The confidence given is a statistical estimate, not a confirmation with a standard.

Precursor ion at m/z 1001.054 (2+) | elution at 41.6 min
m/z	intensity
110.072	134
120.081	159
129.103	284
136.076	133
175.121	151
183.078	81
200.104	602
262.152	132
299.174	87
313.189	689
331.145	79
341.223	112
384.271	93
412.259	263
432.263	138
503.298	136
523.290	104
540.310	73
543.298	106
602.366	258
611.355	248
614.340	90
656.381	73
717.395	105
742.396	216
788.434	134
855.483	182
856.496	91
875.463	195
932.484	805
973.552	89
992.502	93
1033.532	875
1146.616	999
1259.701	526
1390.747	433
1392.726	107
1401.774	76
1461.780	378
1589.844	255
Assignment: AQLVQAMILTGSADVAGISR, high, 99%
Chemical formula: C85H149N25O28S | Calculated mass: 2000.0725 Da | Matched intensity: 84% | Bonds covered: 17 of 19 | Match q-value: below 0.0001 | Source protein: Dehydrogenase, FMN-dependent family (DVU_2784, Q727S1) | Position in protein: 315-334
Fragment ions: 175.121 (y1+) | 262.152 (y2+) | 432.263 (y4+) | 503.298 (y5+) | 602.366 (y6+) | 717.395 (y7+) | 788.434 (y8+) | 875.463 (y9+) | 932.484 (y10+) | 1033.532 (y11+) | 1146.616 (y12+) | 1259.701 (y13+) | 1390.747 (y14+) | 1461.780 (y15+) | 1589.844 (y16+) | 200.104 (b2+) | 313.189 (b3+) | 412.259 (b4+) | 611.355 (b6+) | 742.396 (b7+) | 855.483 (b8+) | 183.078 (b2-NH3+) | 523.290 (b5-NH3+) | 299.174 (internal-VQA) | 331.145 (internal-QAM) | 341.223 (internal-QLV)

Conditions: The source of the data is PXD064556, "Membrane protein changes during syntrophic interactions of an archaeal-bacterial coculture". The study's record names Nitratidesulfovibrio vulgaris str. Hildenborough and Methanococcus maripaludis S2. Conditions of this sample: material: whole cells; medium: CCMA medium, anaerobic, 37 °C; time: stationary phase. The digesting enzyme was trypsin. Fragmentation was carried out by HCD, with Orbitrap Exploris 480 as the instrument.